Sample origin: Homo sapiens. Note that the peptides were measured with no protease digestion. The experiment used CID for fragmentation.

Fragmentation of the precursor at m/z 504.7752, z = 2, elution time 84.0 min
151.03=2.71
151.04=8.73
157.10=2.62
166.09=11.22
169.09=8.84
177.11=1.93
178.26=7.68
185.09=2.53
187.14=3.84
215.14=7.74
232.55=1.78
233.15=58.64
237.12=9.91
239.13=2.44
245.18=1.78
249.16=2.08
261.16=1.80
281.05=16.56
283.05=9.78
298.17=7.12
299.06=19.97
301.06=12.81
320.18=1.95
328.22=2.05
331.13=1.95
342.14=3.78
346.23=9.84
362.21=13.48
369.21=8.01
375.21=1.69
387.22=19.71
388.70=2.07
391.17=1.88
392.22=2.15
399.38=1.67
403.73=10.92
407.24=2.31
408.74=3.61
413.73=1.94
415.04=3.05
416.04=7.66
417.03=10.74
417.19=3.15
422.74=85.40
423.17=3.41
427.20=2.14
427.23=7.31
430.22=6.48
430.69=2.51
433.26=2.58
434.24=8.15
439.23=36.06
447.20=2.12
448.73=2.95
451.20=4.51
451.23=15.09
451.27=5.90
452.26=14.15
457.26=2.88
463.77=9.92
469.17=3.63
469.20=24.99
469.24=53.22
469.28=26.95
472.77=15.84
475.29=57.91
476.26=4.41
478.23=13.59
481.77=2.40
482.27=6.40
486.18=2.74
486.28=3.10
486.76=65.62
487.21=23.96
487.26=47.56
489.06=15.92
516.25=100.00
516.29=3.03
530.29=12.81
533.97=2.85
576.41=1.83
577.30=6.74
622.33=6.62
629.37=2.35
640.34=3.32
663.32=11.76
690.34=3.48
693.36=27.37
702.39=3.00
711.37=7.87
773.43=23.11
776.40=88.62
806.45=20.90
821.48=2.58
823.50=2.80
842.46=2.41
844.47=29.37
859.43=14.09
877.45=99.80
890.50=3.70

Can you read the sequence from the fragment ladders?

The neutral mass calculated from the precursor m/z 504.7752 and charge 2+ is 1007.536 Da.

y-ion series, C-terminus onward, starting at 19.018 (water plus a proton):
y2 233.15: +214.13 = tentatively L/I + T, order unknown
y3 346.23: +113.08 = L/I
y5 640.34: +294.11 = tentatively F + M(+15.99), or M + Y, order unknown
y6 711.37: +71.03 = A
Between the last y ion and the whole peptide (MH+): 297.17 = residues left unassigned

b series, read from the N-terminus, beginning at a proton (1.007):
b2 185.09: +184.08 = tentatively P + S, order unknown
b3 298.17: +113.08 = L/I
b4 369.21: +71.04 = A
b5 516.25: +147.04 = M(+15.99)
b6 663.32: +147.07 = F
b7 776.40: +113.08 = L/I
b8 877.45: +101.05 = T
Interval from the last b ion to the full peptide (MH+ less H2O): 113.08 = L/I

These steps get as far as [gap 184.08]LAM[Oxidation]FLTL, leaving the gaps open. Leu and Ile weigh the same, so both are written L.

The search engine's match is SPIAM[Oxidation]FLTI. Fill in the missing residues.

SP accounts for the 184.08 gap (calc. 184.085).
The whole peptide comes to 1007.536 Da, against 1007.536 measured.

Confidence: 99%
What each peak is: 516.25 b5, 877.45 b8, 776.40 b7, 233.15 y2, 475.29 y4-H2O, 693.36 y6-H2O, 806.45 y7-H2O, 859.43 b8-H2O, 362.21 FLT internal, 663.32 b6, 346.23 y3, 369.21 b4, 711.37 y6, 215.14 y2-H2O, 298.17 b3, 622.33 y5-H2O, 640.34 y5, 157.10 a2, 185.09 b2, 328.22 y3-H2O